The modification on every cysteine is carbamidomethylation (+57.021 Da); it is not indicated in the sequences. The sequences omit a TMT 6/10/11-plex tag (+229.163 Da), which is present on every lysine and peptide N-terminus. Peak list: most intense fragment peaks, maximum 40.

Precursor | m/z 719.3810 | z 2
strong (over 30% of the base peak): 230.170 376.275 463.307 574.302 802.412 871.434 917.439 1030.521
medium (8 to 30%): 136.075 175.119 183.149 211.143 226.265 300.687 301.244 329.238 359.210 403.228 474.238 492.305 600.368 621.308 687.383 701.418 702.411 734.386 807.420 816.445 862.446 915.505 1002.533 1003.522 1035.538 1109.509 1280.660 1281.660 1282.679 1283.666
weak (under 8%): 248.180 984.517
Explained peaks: y1 +R (175.12), y3 +VE (403.23), y8 (1109.51), b1 +V (329.24), b2 +Y (492.31), b4 +WE (807.42), b6 +VE (1035.54), a1 (301.24), imm Y (136.08), intact tag (230.17)
ID: VYWEVEVER
Assignment confidence: probable, 90%
Also possible: none close
Mods: only the fixed ones
Theoretical neutral mass: 1436.7503 Da
Precursor mass error: -2.0 ppm
Intensity explained: 25%
Bond coverage: 5 of 8
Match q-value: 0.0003
From protein: Tripartite motif-containing protein 26 (TRIM26, Q12899)
Protein positions: 368-376
Taxon: Homo sapiens
Precursor neutral mass: 1436.747 Da

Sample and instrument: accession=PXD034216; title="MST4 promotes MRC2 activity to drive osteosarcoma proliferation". Sample organism: Homo sapiens. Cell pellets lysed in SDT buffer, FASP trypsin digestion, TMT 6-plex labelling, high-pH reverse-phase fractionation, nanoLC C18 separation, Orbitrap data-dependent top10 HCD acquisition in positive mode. Sample details: strain: SaOS-2; material: osteosarcoma cells; tmt mix: MST4 overexpression and empty vector control, three replicates each. Protein cleavage by trypsin. Mass spectrometer Orbitrap Fusion, fragmentation HCD.